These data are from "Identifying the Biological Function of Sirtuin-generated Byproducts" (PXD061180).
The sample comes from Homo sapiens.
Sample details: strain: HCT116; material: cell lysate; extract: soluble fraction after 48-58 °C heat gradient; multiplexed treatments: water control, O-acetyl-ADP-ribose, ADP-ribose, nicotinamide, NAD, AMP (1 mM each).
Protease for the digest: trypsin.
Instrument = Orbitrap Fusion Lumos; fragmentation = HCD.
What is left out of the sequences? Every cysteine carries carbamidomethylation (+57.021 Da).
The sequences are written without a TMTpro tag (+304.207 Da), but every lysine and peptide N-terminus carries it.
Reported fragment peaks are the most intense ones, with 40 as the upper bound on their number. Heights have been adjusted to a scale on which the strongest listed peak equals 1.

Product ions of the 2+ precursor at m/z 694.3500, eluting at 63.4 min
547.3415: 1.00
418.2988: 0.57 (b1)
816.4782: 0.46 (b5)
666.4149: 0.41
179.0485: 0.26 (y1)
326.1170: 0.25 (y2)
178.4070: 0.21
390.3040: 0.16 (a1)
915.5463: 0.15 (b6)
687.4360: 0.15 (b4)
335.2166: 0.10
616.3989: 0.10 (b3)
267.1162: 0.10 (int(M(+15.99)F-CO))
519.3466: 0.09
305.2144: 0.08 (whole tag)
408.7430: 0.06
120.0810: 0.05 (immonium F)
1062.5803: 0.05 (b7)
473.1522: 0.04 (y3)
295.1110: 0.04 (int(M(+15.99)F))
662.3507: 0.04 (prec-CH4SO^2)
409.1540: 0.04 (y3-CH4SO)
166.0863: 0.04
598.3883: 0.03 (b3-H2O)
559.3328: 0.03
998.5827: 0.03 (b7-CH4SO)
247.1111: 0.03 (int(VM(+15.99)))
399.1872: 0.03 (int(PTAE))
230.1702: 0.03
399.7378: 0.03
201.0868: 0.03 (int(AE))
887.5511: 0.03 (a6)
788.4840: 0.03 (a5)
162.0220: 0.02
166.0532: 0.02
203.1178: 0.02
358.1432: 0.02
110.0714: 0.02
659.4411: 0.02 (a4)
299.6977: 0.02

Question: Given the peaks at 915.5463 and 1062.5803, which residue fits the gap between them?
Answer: The residue mass of methionine (M) with oxidation is 147.0354, which matches the gap of 147.0340.

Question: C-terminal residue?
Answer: Cysteine, symbol C.

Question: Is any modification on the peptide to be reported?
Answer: Yes, it has oxidation on M7.

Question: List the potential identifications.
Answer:
* LPTAEVM(+15.99)FC	confident

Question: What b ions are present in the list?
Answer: b1, b3, b4, b5, b6 and b7.

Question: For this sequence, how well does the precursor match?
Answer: Error +0.5 ppm vs. calculated m/z 694.3497.

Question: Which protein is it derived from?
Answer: PDZ domain-containing protein GIPC1 (GIPC1, O14908), residues 92 to 100.

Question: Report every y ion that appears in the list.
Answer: y1, y2 and y3.